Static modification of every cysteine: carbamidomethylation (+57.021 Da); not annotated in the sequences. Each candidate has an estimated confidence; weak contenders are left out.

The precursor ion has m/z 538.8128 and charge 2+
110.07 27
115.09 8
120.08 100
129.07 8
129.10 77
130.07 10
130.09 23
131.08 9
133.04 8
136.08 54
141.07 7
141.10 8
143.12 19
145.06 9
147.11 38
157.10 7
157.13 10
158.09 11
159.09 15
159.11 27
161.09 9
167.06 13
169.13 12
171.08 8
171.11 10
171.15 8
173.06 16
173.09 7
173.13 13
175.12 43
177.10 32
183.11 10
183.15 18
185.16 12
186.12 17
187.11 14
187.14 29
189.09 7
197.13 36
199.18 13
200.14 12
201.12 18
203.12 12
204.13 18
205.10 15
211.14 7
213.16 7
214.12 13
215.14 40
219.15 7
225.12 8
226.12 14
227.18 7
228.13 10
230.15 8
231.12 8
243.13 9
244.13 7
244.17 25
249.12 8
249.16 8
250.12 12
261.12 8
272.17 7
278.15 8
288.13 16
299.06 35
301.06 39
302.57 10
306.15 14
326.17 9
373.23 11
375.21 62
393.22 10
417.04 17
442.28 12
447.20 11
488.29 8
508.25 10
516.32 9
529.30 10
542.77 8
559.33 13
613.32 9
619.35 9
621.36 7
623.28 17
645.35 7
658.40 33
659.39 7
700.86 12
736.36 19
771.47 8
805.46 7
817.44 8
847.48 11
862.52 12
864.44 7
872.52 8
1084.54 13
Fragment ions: 147.11 = y1+; 278.15 = y2+; 375.21 = y3+; 488.29 = y4+; 559.33 = y5+; 658.40 = y6+; 771.47 = y7+; 872.52 = y8+; 205.10 = b2+; 306.15 = b3+; 129.10 = y1-H2O+; 130.09 = y1-NH3+; 261.12 = y2-NH3+; 288.13 = b3-H2O+; 177.10 = a2+; 120.08 = imm(F)
Top candidate: GFTIVALPMK
Posterior probability: 99%
Modified residues: none; Intensity explained: 29%; Order taken from the database: G1-F2

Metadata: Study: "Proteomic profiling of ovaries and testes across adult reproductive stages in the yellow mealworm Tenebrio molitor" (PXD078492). Species: Tenebrio molitor. Recorded for this sample: material: ovary; time: 1 days post-eclosion. Proteolysis: trypsin. Acquired on Q Exactive HF with HCD.